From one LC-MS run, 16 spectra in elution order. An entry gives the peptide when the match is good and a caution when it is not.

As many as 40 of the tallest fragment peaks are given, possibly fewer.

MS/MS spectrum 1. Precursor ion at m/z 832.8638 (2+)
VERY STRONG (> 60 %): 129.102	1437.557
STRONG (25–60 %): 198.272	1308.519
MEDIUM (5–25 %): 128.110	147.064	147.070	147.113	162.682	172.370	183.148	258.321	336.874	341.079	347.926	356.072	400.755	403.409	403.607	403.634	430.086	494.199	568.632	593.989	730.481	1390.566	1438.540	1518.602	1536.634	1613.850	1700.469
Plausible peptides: {"KVEASETDEESYQK with a sodium ion in place of a proton (+21.982 Da); the site is not settled": "40%"}
Interpreted peaks: {"129.10": "y1-H2O", "1437.56": "y12", "1308.52": "y11", "1536.63": "y13", "1390.57": "b12", "1518.60": "b13", "147.11": "y1"}

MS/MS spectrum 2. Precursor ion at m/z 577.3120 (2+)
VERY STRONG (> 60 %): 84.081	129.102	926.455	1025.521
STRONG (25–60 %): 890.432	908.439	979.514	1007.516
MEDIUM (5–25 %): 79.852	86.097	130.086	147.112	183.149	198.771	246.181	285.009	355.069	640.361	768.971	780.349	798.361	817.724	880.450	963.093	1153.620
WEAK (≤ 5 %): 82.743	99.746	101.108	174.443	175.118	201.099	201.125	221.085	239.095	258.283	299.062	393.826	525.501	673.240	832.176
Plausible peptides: {"KVGNDGTITVK + a sodium ion in place of a proton (+21.982 Da) (site open)": "40%"}
Interpreted peaks: {"84.08": "immonium K-NH3", "926.46": "y9", "1025.52": "y10", "129.10": "y1-H2O", "979.51": "a10", "908.44": "b9", "890.43": "b9-H2O", "1007.52": "b10", "130.09": "y1-NH3", "147.11": "y1", "1153.62": "p", "86.10": "immonium L/I", "246.18": "y2", "880.45": "a9", "101.11": "a1", "201.13": "internal TV"}

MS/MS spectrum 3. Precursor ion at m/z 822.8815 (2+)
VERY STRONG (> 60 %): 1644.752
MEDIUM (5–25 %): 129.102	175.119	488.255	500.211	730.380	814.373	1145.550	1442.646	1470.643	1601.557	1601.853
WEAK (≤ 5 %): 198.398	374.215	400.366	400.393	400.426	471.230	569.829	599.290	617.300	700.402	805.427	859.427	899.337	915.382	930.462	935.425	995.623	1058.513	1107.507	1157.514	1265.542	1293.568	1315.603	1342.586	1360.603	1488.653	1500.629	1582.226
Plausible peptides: {"KYADSQAELENAQR and a sodium ion in place of a proton (+21.982 Da), position not fixed by the fragments": "90%"}
Interpreted peaks: {"1644.75": "p", "1145.55": "y10", "175.12": "y1", "500.21": "b4", "1470.64": "b13", "730.38": "y6", "488.26": "y4", "1442.65": "a13", "814.37": "p-NH3++", "471.23": "y4-NH3", "1157.51": "b10", "915.38": "b8", "617.30": "y5", "859.43": "y7", "374.22": "y3", "1342.59": "b12", "1265.54": "y11-NH3", "930.46": "y8", "1058.51": "y9", "599.29": "y5-H2O"}

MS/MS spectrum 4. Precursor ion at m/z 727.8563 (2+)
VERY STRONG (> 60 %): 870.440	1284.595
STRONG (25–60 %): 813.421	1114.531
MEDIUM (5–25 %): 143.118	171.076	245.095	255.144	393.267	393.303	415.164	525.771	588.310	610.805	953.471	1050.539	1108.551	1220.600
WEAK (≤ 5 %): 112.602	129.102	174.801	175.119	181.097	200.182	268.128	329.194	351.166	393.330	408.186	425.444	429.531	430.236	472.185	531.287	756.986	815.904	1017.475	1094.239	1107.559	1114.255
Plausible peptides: {"GIP[+15.9949]GPM[+15.9949]GPQGTTGPR": "70%"}
Interpreted peaks: {"870.44": "y9", "1284.60": "y13", "813.42": "y8", "1114.53": "y11", "588.31": "y6", "415.16": "internal P[+15.9949]GPM[+15.9949]", "245.10": "internal PM[+15.9949]", "143.12": "a2", "171.08": "internal P[+15.9949]G", "1220.60": "y13-CH4SO", "255.14": "y2-NH3", "1017.48": "y10", "1107.56": "y12-CH4SO", "329.19": "y3", "472.19": "internal P[+15.9949]GPM[+15.9949]G", "175.12": "y1", "268.13": "internal P[+15.9949]GP", "430.24": "y4", "531.29": "y5"}

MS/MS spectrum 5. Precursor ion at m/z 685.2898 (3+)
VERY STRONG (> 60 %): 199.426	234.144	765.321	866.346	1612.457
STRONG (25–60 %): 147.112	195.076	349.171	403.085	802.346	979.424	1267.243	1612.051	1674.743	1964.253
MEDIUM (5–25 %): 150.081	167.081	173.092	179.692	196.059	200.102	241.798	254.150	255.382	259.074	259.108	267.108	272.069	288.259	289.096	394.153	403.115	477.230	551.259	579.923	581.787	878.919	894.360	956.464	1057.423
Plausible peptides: {"EM[+15.9949]GNIHEGLYEC[+57.0215]QQN[+0.9840]SK": "90%"}
Interpreted peaks: {"765.32": "y6", "866.35": "b8-H2O", "234.14": "y2", "979.42": "b9-H2O", "349.17": "y3", "147.11": "y1", "259.07": "b2-H2O", "1057.42": "y8", "894.36": "y7", "477.23": "y4", "267.11": "internal HE", "289.10": "internal C[+57.0215]Q"}

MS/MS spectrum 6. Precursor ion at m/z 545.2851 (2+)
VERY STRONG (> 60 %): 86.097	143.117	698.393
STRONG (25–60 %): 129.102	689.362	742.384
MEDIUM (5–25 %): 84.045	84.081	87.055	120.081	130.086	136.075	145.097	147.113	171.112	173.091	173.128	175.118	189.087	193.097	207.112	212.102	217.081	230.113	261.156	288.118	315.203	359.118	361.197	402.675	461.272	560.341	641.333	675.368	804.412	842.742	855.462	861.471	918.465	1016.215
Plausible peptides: {"GLNEDVSINK with an M+1 precursor": "99%"}
Interpreted peaks: {"86.10": "immonium L/I", "143.12": "a2", "129.10": "y1-H2O", "84.08": "immonium K-NH3", "461.27": "y4", "675.37": "y6", "560.34": "y5", "261.16": "y2", "87.06": "immonium N", "171.11": "b2", "130.09": "y1-NH3", "359.12": "internal NED", "147.11": "y1", "804.41": "y7", "84.05": "immonium E-H2O"}

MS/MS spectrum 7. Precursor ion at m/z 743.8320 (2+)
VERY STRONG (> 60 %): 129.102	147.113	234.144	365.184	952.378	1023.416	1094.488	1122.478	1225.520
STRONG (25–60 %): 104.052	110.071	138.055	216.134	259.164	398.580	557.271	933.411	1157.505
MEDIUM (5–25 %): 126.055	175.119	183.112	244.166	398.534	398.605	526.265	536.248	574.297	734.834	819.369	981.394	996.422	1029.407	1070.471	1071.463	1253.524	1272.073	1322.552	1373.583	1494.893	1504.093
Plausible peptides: {"LSESHNFDAVMSK plus a sodium ion in place of a proton (+21.982 Da), site not determined": "90%"}
Interpreted peaks: {"129.10": "y1-H2O", "1122.48": "b10", "952.38": "b8", "234.14": "y2", "147.11": "y1", "1023.42": "b9", "365.18": "y3", "1094.49": "a10", "1157.51": "y10", "216.13": "y2-H2O", "933.41": "y8", "110.07": "immonium H", "104.05": "immonium M", "1373.58": "y12", "1253.52": "b11", "819.37": "y7", "1070.47": "y9", "1322.55": "b12-H2O", "536.25": "b5-H2O", "734.83": "p-H2O++", "183.11": "b2-H2O"}

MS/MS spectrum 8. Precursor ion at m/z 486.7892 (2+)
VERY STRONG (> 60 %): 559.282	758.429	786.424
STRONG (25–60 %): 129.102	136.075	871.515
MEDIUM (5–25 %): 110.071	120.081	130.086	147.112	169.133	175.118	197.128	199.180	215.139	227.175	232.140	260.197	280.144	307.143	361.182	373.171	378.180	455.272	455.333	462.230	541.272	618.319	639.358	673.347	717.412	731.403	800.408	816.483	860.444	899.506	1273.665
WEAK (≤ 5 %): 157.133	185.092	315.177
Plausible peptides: {"[+57.0215]-VVSGIDVVK": "40%"}
Interpreted peaks: {"129.10": "a1", "717.41": "y7", "147.11": "y1", "816.48": "y8", "130.09": "y1-NH3"}

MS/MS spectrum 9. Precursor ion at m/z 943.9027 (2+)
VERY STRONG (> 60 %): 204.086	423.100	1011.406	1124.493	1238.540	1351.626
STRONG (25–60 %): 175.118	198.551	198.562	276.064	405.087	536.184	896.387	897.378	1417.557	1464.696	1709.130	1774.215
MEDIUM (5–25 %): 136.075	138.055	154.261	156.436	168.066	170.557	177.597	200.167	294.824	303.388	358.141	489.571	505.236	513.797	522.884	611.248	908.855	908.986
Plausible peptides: {"C[+57.0215]DM[+15.9949]LLNLN[+0.9840]NYNQSDR": "70%", "C[+57.0215]DM[+15.9949]LLNLNNYN[+0.9840]QSDR": "25%"}
Interpreted peaks (best match): {"423.10": "b3", "1238.54": "y10", "1124.49": "y9", "1351.63": "y11", "1011.41": "y8", "175.12": "y1", "896.39": "y7", "1464.70": "y12", "536.18": "b4", "405.09": "b3-H2O", "276.06": "b2", "505.24": "y4", "136.08": "immonium Y"}

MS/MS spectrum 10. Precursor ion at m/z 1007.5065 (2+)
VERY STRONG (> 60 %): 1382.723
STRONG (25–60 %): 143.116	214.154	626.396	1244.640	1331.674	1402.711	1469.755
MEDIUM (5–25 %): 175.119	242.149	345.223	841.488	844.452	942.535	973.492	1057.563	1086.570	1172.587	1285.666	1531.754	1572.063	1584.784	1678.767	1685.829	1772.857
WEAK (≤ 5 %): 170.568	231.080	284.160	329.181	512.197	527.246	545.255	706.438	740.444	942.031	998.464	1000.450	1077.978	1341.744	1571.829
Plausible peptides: {"[+57.0215]-LASTDSPLDDTTNPQLIR": "65%"}
Interpreted peaks: {"1382.72": "y12", "143.12": "a1", "1469.76": "y13", "214.15": "a2", "626.40": "y5", "1772.86": "y16", "1172.59": "y10", "1057.56": "y9", "242.15": "b2", "942.54": "y8", "1584.78": "y14", "175.12": "y1", "1285.67": "y11", "1685.83": "y15", "841.49": "y7", "740.44": "y6", "545.26": "b5", "527.25": "b5-H2O", "329.18": "b3"}

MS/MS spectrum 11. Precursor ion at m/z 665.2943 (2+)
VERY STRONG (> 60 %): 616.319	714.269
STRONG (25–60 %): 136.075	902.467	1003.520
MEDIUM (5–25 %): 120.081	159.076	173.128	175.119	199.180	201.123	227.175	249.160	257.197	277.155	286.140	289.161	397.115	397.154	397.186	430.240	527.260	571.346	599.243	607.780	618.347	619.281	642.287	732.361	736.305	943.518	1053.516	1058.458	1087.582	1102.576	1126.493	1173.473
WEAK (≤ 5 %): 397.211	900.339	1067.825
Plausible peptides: {"DAGGYIDWPTGR, carrying a sodium ion in place of a proton (+21.982 Da) at an undetermined site": "30%"}
Interpreted peaks: {"616.32": "y5", "714.27": "b7", "136.08": "immonium Y", "599.24": "b6", "175.12": "y1", "249.16": "internal YI-CO", "159.08": "internal TG", "430.24": "y4", "277.16": "internal YI"}

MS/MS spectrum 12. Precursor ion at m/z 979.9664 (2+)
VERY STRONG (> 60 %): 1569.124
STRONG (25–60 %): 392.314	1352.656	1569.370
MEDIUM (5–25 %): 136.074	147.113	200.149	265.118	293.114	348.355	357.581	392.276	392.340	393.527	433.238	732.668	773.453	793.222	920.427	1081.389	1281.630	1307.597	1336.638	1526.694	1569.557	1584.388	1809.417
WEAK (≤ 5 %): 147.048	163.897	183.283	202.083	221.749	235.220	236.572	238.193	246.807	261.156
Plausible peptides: {"YESNIADLEIQLDTANK with a sodium ion in place of a proton (+21.982 Da); the site is not settled": "40%"}
Interpreted peaks: {"1352.66": "y12", "136.07": "immonium Y", "293.11": "b2", "1526.69": "b13", "1281.63": "y11", "265.12": "a2", "433.24": "y4", "147.11": "y1", "261.16": "y2"}

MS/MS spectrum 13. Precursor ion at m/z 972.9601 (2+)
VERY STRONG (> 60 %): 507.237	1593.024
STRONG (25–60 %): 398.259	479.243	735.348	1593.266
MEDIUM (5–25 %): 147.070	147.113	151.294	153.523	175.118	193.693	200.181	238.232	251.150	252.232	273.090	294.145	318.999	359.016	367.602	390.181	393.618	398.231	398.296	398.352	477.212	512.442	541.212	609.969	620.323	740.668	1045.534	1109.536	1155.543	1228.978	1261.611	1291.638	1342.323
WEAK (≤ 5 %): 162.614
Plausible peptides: {"C[+39.9949]IIHLDTPSTVAISC[+57.0215]M[+15.9949]K": "70%"}
Interpreted peaks: {"507.24": "b4", "735.35": "b6", "479.24": "a4", "1291.64": "b12", "1109.54": "y10", "1045.53": "y10-CH4SO", "620.32": "b5", "1261.61": "y12-CH4SO", "541.21": "y4", "147.11": "y1", "477.21": "y4-CH4SO", "294.15": "y2", "390.18": "y3-CH4SO"}

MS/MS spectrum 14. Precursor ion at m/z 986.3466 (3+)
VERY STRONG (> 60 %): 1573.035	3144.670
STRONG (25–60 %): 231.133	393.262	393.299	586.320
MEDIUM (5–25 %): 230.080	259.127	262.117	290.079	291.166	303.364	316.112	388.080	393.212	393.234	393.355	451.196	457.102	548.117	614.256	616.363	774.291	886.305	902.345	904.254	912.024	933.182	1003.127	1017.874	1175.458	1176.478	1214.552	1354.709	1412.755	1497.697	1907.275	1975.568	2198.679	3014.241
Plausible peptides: {"C[+39.9949]DEC[+57.0215]EEGYFNYM[+15.9949]GQC[+57.0215]LQC[+57.0215]YC[+57.0215]SGK": "40%"}
Interpreted peaks: {"774.29": "y6", "1175.46": "y9", "291.17": "y3", "902.35": "y7", "388.08": "b3", "451.20": "y4", "614.26": "y5", "548.12": "b4"}

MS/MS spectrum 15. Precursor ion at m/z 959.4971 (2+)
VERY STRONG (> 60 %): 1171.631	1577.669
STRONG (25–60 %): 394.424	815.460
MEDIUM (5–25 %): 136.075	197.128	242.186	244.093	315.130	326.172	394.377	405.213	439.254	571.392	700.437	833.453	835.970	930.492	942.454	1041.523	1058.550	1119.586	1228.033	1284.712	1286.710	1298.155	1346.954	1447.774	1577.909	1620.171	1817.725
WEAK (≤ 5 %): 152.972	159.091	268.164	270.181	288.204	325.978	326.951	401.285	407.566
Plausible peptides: {"GVQDAYILQN[+0.9840]DEGLILR": "99%"}
Interpreted peaks: {"1171.63": "y10", "815.46": "y7", "1058.55": "y9", "1284.71": "y11", "930.49": "y8", "700.44": "y6", "1041.52": "y9-NH3", "1447.77": "y12", "571.39": "y5", "136.08": "immonium Y", "244.09": "internal QD", "315.13": "internal QDA", "401.29": "y3", "288.20": "y2"}

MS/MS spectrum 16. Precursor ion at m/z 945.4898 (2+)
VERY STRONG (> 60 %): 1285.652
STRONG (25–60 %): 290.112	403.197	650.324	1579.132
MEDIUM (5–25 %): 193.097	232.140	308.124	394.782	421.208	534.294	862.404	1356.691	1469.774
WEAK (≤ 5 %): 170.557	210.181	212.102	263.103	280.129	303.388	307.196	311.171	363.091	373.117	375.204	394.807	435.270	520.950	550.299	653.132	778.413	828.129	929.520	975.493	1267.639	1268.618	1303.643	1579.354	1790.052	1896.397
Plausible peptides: {"[+57.0215]-YSILAPNVIPDGFVDGR": "75%"}
Interpreted peaks: {"1285.65": "y12", "403.20": "b3-H2O", "650.32": "y6", "290.11": "b2-H2O", "193.10": "a1", "862.40": "y8", "232.14": "y2", "1356.69": "y13", "421.21": "b3", "534.29": "b4", "1469.77": "y14", "308.12": "b2", "1267.64": "y12-H2O", "311.17": "internal PNV", "975.49": "y9", "1268.62": "y12-NH3", "280.13": "a2", "212.10": "internal PN"}

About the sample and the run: The biological material was derived from Schistosoma mansoni. Dissected worm fragments were sonicated, denatured with RapiGest, reduced, alkylated and trypsin-digested; 700 ng of peptides per run were separated over a 90 min gradient on a Q Exactive HF in positive mode with Top16 DDA. The sample: material: esophageal fragment of adult worm; time: adult, 45 days after mouse infection. enzyme=trypsin. Instrument for these spectra: Q Exactive HF.